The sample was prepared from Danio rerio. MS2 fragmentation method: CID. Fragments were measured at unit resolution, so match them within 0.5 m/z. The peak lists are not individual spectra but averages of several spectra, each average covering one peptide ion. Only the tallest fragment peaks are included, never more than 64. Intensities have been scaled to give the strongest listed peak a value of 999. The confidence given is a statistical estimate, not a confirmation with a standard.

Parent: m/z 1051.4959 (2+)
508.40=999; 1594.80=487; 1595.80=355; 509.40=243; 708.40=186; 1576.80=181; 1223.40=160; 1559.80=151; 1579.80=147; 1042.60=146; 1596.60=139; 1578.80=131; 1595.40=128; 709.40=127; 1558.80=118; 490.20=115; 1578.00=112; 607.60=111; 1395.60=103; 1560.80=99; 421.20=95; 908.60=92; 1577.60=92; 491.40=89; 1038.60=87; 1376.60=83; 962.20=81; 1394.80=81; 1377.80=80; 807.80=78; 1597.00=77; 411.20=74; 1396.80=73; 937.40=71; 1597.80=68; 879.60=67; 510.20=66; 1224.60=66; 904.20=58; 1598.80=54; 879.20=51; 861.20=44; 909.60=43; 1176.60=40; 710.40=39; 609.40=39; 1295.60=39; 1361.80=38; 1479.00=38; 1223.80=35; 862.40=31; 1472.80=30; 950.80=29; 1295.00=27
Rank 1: VTDSDITM(+15.99)GEETVTVPTYK (prob. 0.90)
Modifications: oxidation on M8
Molecular formula: C89H144N20O36S
Fragment annotation: y3 (411.20) | y4 (508.40) | y5 (607.60) | y6 (708.40) | y8 (908.60) | y11 (1223.40) | b8 (879.60) | b12 (1295.60) | b13 (1394.80) | b15 (1594.80) | b11-H2O (1176.60) | b13-H2O (1376.60) | b15-H2O (1576.80) | a5 or y4-H2O (490.20) | prec-H2O(2+) (1042.60) | y4 13C (509.40) | y8 13C (909.60)